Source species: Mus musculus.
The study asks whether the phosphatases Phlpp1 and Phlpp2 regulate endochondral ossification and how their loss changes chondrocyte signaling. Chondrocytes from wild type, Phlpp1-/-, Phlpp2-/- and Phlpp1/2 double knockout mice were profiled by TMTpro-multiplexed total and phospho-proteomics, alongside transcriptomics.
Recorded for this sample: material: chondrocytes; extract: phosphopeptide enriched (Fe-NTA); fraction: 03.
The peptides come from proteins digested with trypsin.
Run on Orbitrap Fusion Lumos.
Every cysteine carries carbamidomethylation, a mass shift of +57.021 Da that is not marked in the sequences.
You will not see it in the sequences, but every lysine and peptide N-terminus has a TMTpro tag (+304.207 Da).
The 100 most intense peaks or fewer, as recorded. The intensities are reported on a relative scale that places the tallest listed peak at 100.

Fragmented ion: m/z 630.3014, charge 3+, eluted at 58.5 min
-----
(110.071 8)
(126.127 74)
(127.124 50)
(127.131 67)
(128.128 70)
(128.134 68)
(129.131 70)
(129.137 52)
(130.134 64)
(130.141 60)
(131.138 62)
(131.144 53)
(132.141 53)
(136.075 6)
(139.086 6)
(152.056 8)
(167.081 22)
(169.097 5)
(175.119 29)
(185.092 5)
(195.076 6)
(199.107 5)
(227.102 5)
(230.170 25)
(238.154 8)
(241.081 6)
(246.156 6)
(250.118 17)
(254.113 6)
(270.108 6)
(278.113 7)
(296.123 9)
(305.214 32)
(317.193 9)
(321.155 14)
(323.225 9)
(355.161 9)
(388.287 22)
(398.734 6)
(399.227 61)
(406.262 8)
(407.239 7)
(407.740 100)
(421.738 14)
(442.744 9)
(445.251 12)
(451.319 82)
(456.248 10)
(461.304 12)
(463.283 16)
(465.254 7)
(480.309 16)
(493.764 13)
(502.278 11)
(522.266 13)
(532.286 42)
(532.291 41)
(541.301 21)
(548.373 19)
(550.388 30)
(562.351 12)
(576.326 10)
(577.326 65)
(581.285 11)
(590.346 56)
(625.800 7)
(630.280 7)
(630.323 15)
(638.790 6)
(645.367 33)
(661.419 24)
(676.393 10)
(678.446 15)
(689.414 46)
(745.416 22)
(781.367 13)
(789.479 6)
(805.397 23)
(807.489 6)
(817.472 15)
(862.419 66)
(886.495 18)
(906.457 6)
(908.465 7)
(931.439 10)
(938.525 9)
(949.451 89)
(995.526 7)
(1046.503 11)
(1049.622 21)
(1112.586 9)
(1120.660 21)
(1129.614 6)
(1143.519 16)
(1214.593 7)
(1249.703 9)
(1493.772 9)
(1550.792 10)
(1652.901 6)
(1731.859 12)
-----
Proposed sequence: TGNVS(+79.97)PSGCLSQAAR
Certainty: 99%
Mods: phosphorylation on S5; Calculated monoisotopic mass: 1887.8835 Da; Cleavages seen: 14 of 14; Measured neutral mass: 1887.882 Da
Annotation:
ion	m/z
tag reporter	126.127
tag reporter	127.124
tag reporter	127.131
tag reporter	128.128
tag reporter	128.134
tag reporter	129.131
tag reporter	129.137
tag reporter	130.134
tag reporter	130.141
tag reporter	131.138
tag reporter	131.144
tag reporter	132.141
y1	175.119
y2	246.156
cleaved tag	305.214
y3	317.193
b1	406.262
y4	445.251
b2	463.283
y5	532.286
b3	577.326
y6	645.367
b4	676.393
b5-H3PO4	745.416
y7	805.397
y8	862.419
y9-H2O	931.439
y9	949.451
y10	1046.503
y12-H3PO4	1214.593